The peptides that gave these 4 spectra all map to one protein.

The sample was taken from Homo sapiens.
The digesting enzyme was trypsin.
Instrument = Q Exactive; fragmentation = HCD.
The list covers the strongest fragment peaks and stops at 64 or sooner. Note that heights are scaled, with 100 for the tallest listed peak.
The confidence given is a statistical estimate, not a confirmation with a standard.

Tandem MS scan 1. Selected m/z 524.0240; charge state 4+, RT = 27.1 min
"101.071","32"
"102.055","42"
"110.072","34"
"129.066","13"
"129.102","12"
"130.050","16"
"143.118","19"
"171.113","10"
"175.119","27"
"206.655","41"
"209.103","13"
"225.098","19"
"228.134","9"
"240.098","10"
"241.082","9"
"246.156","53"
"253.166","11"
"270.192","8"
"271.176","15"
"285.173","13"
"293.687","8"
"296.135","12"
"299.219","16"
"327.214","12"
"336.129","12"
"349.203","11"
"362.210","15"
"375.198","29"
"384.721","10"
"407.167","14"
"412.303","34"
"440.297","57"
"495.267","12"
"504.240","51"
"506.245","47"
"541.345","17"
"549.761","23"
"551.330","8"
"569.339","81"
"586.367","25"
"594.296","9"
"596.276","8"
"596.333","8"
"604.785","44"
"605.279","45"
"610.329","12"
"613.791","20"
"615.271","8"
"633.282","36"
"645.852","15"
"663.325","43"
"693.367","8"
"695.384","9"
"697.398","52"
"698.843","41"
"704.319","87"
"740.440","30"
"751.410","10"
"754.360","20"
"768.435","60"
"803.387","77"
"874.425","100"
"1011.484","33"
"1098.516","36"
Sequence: LRGIEQAVQSHAVAEEEAR (confidence 0.99)
Annotation:
101.071 → imm(Q)
102.055 → imm(E)
110.072 → imm(H)
143.118 → internal GI-CO
171.113 → internal GI
175.119 → y1
209.103 → internal HA
225.098 → internal SH
228.134 → internal VQ
246.156 → y2
253.166 → b2-NH3
270.192 → b2
285.173 → b5++
296.135 → internal SHA
299.219 → a3
327.214 → b3
349.203 → b6++
375.198 → y3
384.721 → b7++
412.303 → a4
440.297 → b4
504.240 → y4
506.245 → y9++
541.345 → a5
549.761 → y10++
551.330 → b5-H2O
569.339 → b5
604.785 → y11-H2O++
605.279 → y11-NH3++
610.329 → b11++
613.791 → y11++
615.271 → y5-H2O
633.282 → y5
645.852 → b12++
663.325 → y12++
695.384 → b13++
697.398 → b6
698.843 → y13++
704.319 → y6
740.440 → a7
751.410 → b7-NH3
754.360 → y14-NH3++
768.435 → b7
803.387 → y7
874.425 → y8
1011.484 → y9
1098.516 → y10

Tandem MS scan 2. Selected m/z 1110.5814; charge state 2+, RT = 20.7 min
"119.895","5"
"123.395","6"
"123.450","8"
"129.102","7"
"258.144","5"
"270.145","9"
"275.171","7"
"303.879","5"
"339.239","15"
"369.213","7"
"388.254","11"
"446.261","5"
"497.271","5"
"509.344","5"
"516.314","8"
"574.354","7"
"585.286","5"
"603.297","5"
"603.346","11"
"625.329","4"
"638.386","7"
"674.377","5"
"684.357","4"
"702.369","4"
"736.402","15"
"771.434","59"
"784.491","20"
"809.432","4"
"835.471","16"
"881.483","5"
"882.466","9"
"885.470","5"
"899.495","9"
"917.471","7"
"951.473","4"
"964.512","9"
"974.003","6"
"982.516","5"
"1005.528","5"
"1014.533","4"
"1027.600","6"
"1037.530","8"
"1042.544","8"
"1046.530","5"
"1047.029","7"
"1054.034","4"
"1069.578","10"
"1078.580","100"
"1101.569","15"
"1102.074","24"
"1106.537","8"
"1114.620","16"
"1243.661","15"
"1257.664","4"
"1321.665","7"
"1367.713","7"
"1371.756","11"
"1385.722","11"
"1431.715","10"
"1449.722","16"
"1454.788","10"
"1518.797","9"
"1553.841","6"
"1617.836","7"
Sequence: ISSVSEVM(ox)KESKQPASQLQK (confidence 0.99)
Annotation:
129.102 → y1-H2O
258.144 → y2-NH3
270.145 → b3-H2O
275.171 → y2
369.213 → b4-H2O
388.254 → y3
497.271 → internal PASQL
516.314 → y4
585.286 → b6-H2O
603.297 → b6
603.346 → y5
625.329 → internal PASQLQ
674.377 → y6
684.357 → b7-H2O
702.369 → b7
771.434 → y7
809.432 → y14++
881.483 → y8-H2O
882.466 → y8-NH3
885.470 → y16-CH4SO++
899.495 → y8
917.471 → y16++
1037.530 → b19++
1042.544 → b10-CH4SO
1054.034 → y19++
1078.580 → p-CH4SO++
1101.569 → p-H2O++
1102.074 → p-NH3++
1106.537 → b10
1114.620 → y10
1243.661 → y11
1257.664 → b12-CH4SO
1321.665 → b12
1371.756 → y12
1385.722 → b13-CH4SO
1431.715 → b13-H2O
1449.722 → b13
1454.788 → y13-CH4SO
1518.797 → y13

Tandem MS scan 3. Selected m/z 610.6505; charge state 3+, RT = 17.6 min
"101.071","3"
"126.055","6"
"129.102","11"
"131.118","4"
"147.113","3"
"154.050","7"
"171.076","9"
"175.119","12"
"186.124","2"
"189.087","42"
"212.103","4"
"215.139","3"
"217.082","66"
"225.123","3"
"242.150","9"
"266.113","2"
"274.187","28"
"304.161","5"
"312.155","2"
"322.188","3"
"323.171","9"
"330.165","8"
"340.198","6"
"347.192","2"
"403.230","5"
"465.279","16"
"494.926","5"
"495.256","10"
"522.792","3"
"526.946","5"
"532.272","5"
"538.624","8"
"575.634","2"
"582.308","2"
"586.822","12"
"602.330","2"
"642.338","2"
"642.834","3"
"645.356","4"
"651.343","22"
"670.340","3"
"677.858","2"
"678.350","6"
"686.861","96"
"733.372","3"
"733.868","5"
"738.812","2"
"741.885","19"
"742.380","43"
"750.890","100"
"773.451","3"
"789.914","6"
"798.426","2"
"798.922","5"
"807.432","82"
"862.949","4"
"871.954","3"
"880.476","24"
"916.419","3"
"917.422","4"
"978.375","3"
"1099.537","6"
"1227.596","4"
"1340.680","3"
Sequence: SEIQAEQDRKIEEVR (confidence 0.99)
Annotation:
101.071 → imm(Q)
175.119 → y1
189.087 → a2
217.082 → b2
242.150 → internal IQ
274.187 → y2
312.155 → b3-H2O
330.165 → b3
403.230 → y3
465.279 → y7++
522.792 → y8++
532.272 → y4
538.624 → y13+++
586.822 → y9++
642.338 → y10-H2O++
642.834 → y10-NH3++
645.356 → y5
651.343 → y10++
677.858 → y11-H2O++
678.350 → y11-NH3++
686.861 → y11++
741.885 → y12-H2O++
742.380 → y12-NH3++
750.890 → y12++
773.451 → y6
798.426 → y13-H2O++
798.922 → y13-NH3++
807.432 → y13++
862.949 → y14-H2O++
871.954 → y14++

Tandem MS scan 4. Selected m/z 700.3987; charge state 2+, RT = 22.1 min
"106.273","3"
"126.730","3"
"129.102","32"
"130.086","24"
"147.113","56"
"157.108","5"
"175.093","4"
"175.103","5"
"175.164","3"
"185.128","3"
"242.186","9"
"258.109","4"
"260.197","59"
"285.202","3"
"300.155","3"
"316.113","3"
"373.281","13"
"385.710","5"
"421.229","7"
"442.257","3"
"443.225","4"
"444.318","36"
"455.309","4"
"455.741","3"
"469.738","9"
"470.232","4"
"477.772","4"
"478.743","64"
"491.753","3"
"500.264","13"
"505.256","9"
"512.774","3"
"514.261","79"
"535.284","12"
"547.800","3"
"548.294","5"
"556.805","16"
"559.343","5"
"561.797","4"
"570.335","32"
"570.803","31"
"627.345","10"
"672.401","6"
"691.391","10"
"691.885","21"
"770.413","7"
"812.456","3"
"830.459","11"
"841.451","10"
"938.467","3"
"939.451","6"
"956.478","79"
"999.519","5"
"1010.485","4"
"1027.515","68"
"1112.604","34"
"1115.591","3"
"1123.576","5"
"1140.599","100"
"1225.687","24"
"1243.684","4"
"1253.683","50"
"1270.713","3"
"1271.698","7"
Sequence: RKAVDEAADALLK (confidence 0.99)
Annotation:
129.102 → y1-H2O
130.086 → y1-NH3
147.113 → y1
185.128 → internal AL
242.186 → y2-H2O
258.109 → internal AAD
260.197 → y2
285.202 → b2
300.155 → internal DAL
316.113 → internal DEA
373.281 → y3
385.710 → b7++
421.229 → b8++
444.318 → y4
455.309 → b4
469.738 → b9-H2O++
470.232 → b9-NH3++
478.743 → b9++
505.256 → b10-H2O++
514.261 → b10++
559.343 → y5
561.797 → b11-H2O++
570.335 → b5
570.803 → b11++
627.345 → b12++
691.391 → p-H2O++
691.885 → p-NH3++
770.413 → b7
812.456 → y8-H2O
830.459 → y8
841.451 → b8
938.467 → b9-H2O
939.451 → b9-NH3
956.478 → b9
999.519 → a10
1010.485 → b10-NH3
1027.515 → b10
1112.604 → a11
1115.591 → y11
1123.576 → b11-NH3
1140.599 → b11
1225.687 → y12-H2O
1243.684 → y12
1253.683 → b12

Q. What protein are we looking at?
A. MICOS complex subunit MIC60 (IMMT, Q16891).

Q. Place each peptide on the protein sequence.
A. ISSVSEVMKESKQPASQLQK (111-130), RKAVDEAADALLK (285-297), SEIQAEQDRKIEEVR (458-472), LRGIEQAVQSHAVAEEEAR (546-564).

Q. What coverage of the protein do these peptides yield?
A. Coverage = 67/758 residues = 9%.